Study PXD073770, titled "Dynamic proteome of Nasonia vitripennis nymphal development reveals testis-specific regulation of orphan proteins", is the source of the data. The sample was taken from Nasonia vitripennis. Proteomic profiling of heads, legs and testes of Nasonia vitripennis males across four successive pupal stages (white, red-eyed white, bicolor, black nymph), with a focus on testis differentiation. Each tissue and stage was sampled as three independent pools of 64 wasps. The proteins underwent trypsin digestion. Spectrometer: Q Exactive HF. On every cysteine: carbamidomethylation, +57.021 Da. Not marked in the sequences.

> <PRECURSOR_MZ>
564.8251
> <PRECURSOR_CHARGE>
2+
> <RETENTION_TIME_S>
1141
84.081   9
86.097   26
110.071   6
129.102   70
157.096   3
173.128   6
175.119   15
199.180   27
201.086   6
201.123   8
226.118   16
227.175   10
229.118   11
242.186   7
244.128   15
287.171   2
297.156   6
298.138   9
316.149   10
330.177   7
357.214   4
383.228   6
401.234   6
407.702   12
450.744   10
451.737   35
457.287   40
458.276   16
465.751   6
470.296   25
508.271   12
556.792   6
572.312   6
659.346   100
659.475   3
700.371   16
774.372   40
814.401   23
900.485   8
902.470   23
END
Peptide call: LLKDPATAGSR (confident, 99%)
Modified residues: none | Calculated monoisotopic mass: 1127.6299 Da | Explained intensity: 52% | Backbone bonds with an ion: 4 of 10 | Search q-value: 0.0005 | Observed mass: 1127.636 Da | Residues whose order the peaks leave open: P5-S10
Peak annotations:
mz,ion
659.35,y7
774.37,y8
451.74,y9²⁺
199.18,a2
86.10,immonium L/I
470.30,b4
902.47,y9
175.12,y1
244.13,int KD
227.18,b2
84.08,immonium K-NH3
330.18,y7²⁺
242.19,int LK
357.21,int LKD